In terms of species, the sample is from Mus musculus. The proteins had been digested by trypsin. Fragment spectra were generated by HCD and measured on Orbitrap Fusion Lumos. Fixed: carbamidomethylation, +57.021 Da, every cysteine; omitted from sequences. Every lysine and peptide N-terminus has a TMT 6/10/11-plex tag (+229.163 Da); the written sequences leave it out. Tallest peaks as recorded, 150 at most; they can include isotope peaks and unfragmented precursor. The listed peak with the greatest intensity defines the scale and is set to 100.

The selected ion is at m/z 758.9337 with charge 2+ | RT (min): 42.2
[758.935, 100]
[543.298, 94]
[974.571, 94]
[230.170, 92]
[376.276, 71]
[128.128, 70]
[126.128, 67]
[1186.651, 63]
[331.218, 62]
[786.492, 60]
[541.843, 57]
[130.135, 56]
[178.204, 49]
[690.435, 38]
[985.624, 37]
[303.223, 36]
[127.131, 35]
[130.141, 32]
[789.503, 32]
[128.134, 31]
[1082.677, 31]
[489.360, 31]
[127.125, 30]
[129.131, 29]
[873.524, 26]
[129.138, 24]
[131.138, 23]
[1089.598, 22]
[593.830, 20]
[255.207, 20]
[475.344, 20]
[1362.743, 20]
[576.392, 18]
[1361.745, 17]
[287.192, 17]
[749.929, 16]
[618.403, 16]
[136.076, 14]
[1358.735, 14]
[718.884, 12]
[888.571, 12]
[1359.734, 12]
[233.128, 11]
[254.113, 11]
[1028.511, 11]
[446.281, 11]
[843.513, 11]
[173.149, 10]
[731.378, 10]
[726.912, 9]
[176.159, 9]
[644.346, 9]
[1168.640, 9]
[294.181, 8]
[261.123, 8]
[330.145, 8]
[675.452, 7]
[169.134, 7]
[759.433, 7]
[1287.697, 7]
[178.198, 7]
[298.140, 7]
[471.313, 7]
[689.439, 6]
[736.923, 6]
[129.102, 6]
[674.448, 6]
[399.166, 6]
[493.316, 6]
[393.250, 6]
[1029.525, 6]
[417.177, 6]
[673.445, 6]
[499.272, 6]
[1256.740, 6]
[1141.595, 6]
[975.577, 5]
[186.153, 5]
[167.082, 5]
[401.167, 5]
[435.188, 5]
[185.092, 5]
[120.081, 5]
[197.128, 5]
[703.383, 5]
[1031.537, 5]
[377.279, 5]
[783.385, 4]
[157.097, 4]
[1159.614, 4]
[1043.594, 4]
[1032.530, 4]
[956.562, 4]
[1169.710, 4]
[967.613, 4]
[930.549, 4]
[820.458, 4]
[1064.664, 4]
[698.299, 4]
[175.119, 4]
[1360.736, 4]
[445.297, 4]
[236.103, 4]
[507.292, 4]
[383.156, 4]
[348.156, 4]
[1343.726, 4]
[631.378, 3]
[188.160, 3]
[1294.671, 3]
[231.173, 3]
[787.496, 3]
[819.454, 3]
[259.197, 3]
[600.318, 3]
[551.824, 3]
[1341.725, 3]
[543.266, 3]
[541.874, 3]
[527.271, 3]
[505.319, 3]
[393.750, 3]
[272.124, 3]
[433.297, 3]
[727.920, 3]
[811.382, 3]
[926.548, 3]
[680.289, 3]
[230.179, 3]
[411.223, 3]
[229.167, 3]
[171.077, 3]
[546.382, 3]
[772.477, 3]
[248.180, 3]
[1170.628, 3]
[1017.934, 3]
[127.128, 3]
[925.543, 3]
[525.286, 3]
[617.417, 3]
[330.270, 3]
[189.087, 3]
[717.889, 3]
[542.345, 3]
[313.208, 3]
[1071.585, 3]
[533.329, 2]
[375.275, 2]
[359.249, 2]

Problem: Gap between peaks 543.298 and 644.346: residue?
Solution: Delta = 101.048; match: threonine (T) (residue mass 101.048).

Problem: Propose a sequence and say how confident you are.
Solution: TPN[Deamidated]TSPAELK 99%

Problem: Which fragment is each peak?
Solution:
758.935	prec++
543.298	b3
974.571	y7
230.170	intact tag
376.276	y1
128.128	reporter ion
126.128	reporter ion
1186.651	y9
331.218	b1
786.492	y5
130.135	reporter ion
303.223	a1
127.131	reporter ion
130.141	reporter ion
128.134	reporter ion
489.360	y2
127.125	reporter ion
129.131	reporter ion
873.524	y6
129.138	reporter ion
131.138	reporter ion
1089.598	y8
593.830	y9++
749.929	prec-H2O++
618.403	y3
1028.511	b8
731.378	b5
644.346	b4
1168.640	y9-H2O
759.433	prec++ iso1
298.140	int PAE
689.439	y4
1141.595	b9
975.577	y7 iso1
167.082	int SP-H2O
401.167	int PN[Deamidated]TS
185.092	int SP
703.383	a5
377.279	y1 iso1
157.097	int SP-CO
956.562	y7-H2O
231.173	intact tag iso1
787.496	y5 iso1
411.223	int PAEL
171.077	int TS-H2O
127.128	reporter ion
525.286	b3-H2O
189.087	int TS
1071.585	y8-H2O
359.249	y1-NH3

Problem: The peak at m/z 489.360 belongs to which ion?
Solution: Peak at m/z 489.360, assigned y2: the last 2 residues (LK), charge 1+.